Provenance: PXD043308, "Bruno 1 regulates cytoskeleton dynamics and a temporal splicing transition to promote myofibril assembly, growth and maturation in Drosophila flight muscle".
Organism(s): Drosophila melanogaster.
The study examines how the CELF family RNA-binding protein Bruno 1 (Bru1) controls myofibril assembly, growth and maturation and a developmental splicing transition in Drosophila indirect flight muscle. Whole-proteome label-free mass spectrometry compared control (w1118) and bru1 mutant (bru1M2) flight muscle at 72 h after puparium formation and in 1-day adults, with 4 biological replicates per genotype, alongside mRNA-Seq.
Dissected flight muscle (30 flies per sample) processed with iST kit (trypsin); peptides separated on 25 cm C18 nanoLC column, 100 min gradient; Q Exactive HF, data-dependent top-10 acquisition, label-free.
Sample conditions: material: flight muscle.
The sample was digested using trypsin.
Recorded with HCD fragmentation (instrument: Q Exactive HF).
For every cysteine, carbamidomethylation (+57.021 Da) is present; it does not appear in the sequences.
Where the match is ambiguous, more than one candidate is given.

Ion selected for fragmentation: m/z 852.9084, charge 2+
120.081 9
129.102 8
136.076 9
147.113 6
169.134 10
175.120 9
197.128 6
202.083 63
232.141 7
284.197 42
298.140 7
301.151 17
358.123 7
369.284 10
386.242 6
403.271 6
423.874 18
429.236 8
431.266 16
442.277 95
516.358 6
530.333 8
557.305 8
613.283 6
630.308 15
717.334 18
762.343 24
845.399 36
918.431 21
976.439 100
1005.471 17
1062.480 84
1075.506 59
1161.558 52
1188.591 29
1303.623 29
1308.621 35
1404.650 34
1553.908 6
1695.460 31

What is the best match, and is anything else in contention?
SNVTDLVMQCDPLGR [secure, 99%]

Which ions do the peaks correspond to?
175.120 (y1), 232.141 (y2), 442.277 (y4), 557.305 (y5), 717.334 (y6), 845.399 (y7), 976.439 (y8), 1075.506 (y9), 1188.591 (y10), 1303.623 (y11), 1404.650 (y12), 202.083 (b2), 301.151 (b3), 630.308 (b6), 613.283 (b6-NH3), 429.236 (int VTDL)
Likely interfering peptide: LGLLFVGSGVSGGEEGAR, 2+, precursor 852.95. Ions: 284.197 (b3), 762.343 (y8), 918.431 (y10), 1062.480 (y12), 1161.558 (y13), 1308.621 (y14)